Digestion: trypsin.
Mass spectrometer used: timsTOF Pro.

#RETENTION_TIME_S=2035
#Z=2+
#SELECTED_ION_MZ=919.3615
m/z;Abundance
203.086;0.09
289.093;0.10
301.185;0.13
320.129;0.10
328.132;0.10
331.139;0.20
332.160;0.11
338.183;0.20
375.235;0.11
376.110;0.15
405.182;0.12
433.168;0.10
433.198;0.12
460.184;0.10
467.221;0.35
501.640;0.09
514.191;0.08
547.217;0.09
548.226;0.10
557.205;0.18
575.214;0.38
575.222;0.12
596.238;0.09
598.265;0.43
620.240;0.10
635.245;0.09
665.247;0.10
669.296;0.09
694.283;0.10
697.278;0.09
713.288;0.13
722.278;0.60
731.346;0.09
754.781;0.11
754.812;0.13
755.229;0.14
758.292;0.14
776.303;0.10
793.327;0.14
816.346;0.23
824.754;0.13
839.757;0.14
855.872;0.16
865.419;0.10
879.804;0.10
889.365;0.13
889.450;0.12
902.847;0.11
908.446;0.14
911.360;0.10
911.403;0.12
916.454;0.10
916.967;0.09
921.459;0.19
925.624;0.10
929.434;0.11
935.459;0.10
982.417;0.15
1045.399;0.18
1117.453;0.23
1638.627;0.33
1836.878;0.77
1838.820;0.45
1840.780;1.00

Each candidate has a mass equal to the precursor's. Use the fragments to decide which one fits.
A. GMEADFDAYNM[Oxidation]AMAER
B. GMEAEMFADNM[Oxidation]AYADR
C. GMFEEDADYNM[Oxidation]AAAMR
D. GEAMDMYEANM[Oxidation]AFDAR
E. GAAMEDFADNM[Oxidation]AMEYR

GAAMEDFADNM[Oxidation]AMEYR, labeled E.

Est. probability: 99%
Identified fragments:
y2	338.18
y3	467.22
y4	598.27
y5	669.30
y6	816.35
y8	1045.40
y13	1638.63
b4	331.14
b5	460.18
b6	575.21
b7	722.28
b8	793.33
b6-H2O	557.21
a6	547.22
a7	694.28